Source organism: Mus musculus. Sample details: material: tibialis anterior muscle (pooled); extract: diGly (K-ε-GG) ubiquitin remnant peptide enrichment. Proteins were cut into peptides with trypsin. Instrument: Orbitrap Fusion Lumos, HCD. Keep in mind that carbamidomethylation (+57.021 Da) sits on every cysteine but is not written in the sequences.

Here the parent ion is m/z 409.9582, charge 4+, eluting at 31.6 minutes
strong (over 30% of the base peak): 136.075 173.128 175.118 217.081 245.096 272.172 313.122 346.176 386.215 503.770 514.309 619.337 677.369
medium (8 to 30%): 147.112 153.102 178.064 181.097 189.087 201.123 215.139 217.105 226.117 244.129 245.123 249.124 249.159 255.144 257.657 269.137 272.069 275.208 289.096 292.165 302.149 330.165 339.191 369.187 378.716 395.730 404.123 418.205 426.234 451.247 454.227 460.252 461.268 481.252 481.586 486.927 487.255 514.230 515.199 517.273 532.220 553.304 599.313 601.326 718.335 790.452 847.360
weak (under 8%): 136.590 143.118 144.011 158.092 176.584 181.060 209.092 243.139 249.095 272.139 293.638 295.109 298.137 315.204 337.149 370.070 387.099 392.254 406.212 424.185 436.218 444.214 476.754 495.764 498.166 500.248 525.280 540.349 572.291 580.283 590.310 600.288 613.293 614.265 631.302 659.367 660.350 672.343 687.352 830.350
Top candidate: CQDKVSELYKNPR, near certain, 99%
Modified residues: only the fixed ones
Elemental formula: C69H113N21O23S
Calculated monoisotopic mass: 1635.8039 Da
Intensity explained: 50%
Bond coverage: 11 of 12
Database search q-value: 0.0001
Neutral mass: 1635.804 Da
Annotation: 175.118 -> y1; 272.172 -> y2; 136.590 -> y2^2; 386.215 -> y3; 514.309 -> y4; 257.657 -> y4^2; 677.369 -> y5; 339.191 -> y5^2; 790.452 -> y6; 395.730 -> y6^2; 460.252 -> y7^2; 503.770 -> y8^2; 553.304 -> y9^2; 289.096 -> b2; 404.123 -> b3; 532.220 -> b4; 847.360 -> b7; 424.185 -> b7^2; 158.092 -> y1-NH3; 255.144 -> y2-NH3; 369.187 -> y3-NH3; 660.350 -> y5-NH3; 451.247 -> y7-H2O^2; 272.069 -> b2-NH3; 387.099 -> b3-NH3; 614.265 -> b5-NH3; 189.087 -> internal SE-CO; 217.081 -> internal SE; 244.129 -> internal DK; 292.165 -> internal YK; 315.204 -> internal KVS; 330.165 -> internal SEL; 136.075 -> immonium Y